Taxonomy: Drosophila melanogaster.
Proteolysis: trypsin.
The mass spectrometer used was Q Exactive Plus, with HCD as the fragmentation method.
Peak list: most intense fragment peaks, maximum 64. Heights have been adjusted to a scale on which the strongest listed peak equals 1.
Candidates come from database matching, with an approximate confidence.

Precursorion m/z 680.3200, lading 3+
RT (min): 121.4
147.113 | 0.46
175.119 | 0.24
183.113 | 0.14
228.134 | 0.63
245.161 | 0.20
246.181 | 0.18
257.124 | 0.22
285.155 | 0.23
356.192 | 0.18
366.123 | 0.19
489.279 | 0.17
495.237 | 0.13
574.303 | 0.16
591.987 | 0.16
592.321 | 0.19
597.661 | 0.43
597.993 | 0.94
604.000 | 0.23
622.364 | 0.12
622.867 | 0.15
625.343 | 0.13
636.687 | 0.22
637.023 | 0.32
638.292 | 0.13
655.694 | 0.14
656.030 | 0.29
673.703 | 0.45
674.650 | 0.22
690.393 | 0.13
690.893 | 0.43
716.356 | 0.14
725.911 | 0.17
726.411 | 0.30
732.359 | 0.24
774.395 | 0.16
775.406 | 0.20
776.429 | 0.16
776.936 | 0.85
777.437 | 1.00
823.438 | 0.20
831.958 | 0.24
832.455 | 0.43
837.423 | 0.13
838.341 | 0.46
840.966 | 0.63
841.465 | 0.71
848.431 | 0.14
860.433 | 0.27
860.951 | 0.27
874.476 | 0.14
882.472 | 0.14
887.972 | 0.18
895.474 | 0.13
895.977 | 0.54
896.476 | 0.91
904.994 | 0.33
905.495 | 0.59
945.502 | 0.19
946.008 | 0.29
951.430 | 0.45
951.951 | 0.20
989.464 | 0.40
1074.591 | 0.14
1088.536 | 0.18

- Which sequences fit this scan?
  HC(+125.05)EITEIVEQNEKADR 0.99

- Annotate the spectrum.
  m/z 838.341: b(6)
m/z 951.430: b(7)
m/z 989.464: y(8)
m/z 732.359: y(6)
m/z 175.119: y(1)
m/z 674.650: precursor-NH3^3+
m/z 366.123: b(2)
m/z 1088.536: y(9)
m/z 489.279: y(4)
m/z 716.356: y(12)^2+
m/z 837.423: y(14)^2+
m/z 495.237: y(8)^2+

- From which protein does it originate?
  DNA repair protein RAD50 (rad50, Q9W252), residues 415 to 430; number of other genes with the same peptide: 1.

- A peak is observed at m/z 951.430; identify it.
  m/z 951.430 represents b(7), namely the first 7 residues (HCEITEI), charge 1+.

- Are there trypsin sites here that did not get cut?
  1 found, after K13.